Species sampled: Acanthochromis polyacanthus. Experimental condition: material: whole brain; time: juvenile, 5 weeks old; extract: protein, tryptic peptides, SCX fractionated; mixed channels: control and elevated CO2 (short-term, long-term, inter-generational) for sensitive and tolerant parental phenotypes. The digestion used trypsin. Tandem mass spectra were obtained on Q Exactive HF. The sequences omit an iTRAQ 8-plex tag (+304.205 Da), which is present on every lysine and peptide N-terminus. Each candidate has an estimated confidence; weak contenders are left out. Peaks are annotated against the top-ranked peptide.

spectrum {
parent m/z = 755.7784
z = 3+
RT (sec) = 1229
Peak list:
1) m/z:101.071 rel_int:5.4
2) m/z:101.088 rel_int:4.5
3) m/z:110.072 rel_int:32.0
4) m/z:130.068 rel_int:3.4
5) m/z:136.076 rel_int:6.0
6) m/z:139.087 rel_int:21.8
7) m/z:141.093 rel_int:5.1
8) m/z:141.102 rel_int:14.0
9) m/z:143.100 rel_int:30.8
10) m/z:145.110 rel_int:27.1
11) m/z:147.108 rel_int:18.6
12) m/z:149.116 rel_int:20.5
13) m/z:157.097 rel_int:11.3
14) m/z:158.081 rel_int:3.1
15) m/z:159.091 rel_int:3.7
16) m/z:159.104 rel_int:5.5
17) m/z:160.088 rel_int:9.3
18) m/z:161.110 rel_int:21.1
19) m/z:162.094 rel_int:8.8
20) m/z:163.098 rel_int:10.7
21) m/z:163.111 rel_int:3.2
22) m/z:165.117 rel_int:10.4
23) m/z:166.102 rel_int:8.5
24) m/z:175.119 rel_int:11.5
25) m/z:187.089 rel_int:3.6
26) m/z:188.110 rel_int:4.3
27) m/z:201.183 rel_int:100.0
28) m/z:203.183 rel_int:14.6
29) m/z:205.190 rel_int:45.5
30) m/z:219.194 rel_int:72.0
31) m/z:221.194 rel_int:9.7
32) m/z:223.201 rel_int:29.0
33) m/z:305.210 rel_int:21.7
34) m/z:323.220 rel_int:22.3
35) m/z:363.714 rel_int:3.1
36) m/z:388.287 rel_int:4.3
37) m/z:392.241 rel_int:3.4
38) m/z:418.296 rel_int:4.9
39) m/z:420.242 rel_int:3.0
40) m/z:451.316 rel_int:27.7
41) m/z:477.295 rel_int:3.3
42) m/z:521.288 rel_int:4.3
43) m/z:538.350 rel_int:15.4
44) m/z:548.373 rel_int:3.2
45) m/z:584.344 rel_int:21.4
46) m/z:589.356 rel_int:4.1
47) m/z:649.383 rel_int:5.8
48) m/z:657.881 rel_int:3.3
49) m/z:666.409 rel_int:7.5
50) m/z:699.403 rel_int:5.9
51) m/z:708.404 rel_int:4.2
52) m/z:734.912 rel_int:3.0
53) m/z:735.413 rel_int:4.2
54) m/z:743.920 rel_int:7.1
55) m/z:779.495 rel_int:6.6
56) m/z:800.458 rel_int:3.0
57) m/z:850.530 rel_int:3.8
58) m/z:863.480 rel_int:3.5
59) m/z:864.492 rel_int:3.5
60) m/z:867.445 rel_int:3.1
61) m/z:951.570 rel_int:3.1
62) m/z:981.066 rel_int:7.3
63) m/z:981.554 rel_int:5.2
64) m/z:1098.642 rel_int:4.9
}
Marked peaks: y1 (451.316) | y2 (538.350) | y3 (666.409) | y4 (779.495) | y5 (850.530) | y6 (951.570) | y7 (1098.642) | b1 (392.241) | b2 (521.288) | b3^2 (477.295) | b5^2 (584.344) | b6^2 (657.881) | b7^2 (708.404) | b8^2 (743.920) | b9^2 (800.458) | b10^2 (864.492) | y3-NH3 (649.383) | b7-H2O^2 (699.403) | b8-H2O^2 (734.912) | b8-NH3^2 (735.413) | Q immonium (101.071) | cleaved tag (305.210)
Possible peptides:
1) SEKVDFTAIQSK (99%)
Elemental formula: C80[13C]21H169N24[15N]3O30
Monoisotopic mass: 2264.3144 Da
Bond coverage: 10 of 11